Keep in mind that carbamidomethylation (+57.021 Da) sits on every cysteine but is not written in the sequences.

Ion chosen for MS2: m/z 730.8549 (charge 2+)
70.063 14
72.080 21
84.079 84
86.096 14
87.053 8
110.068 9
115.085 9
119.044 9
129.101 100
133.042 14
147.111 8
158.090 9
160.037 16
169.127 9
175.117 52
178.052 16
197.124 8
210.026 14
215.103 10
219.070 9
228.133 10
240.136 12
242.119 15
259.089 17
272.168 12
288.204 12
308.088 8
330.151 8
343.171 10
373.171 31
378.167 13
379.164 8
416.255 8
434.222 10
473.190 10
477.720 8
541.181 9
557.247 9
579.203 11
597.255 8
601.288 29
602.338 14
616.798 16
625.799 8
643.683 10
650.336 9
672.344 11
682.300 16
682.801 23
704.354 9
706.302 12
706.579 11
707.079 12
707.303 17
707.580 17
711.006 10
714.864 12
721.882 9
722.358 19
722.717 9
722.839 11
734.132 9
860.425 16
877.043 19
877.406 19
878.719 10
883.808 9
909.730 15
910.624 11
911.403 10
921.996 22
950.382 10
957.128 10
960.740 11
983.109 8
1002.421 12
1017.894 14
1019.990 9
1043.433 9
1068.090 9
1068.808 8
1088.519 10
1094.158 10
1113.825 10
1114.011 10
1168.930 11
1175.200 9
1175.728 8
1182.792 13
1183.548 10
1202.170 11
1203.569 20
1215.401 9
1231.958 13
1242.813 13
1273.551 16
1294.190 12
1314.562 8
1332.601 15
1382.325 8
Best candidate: KEDEVEEWQLR
Certainty: 0.99
Also possible: none
Calculated monoisotopic mass: 1459.6943 Da | Error: +0.6 ppm | Cleavages seen: 8 of 10 | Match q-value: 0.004 | Observed mass: 1459.695 Da | Residues the ladder does not order: E4-V5
Annotation:
- 72.08: immonium V
- 84.08: immonium K-NH3
- 86.10: immonium L/I
- 158.09: y1-NH3
- 175.12: y1
- 240.14: b2-H2O
- 288.20: y2
- 373.17: b3
- 416.26: y3
- 601.29: b5
- 602.34: y4
- 860.43: y6
- 1088.52: y8
- 1203.57: y9
- 1332.60: y10

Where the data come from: The sample under study is from Sus scrofa domesticus. Recorded for this sample: strain: Large White x Landrace crossbred sows; time: day 6 after onset of estrus or insemination; method: Agilent 6550 Q-TOF, reversed-phase C18, positive ESI, auto MS/MS. The proteins had been digested by trypsin. Peptide fragmentation: CID.